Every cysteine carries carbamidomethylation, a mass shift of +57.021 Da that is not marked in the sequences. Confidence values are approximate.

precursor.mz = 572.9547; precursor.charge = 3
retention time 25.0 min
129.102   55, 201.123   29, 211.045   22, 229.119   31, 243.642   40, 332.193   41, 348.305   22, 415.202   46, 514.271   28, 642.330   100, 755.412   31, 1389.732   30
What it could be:
1. SRGNVQLEASEDVGQK - 90%
Mods: none | Calculated monoisotopic mass: 1715.8438 Da | Share of listed intensity explained: 63% | Backbone bonds with an ion: 5 of 15 | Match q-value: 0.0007 | Species: Felis catus | Order taken from the database: S1-N4, E8-V13, G14-K16
Peak labels: 642.330 b6 | 129.102 y1-18 | 415.202 b4 | 332.193 y3 | 755.412 b7 | 514.271 b5

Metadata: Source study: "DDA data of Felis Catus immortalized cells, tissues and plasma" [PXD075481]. Derived from Felis catus. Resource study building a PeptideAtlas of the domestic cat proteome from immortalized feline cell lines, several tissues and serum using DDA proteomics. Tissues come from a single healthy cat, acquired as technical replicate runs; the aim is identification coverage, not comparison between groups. Recorded for this sample: material: brain tissue; health: healthy. Protease: trypsin. Precursors were fragmented using HCD; instrument: Q Exactive HF.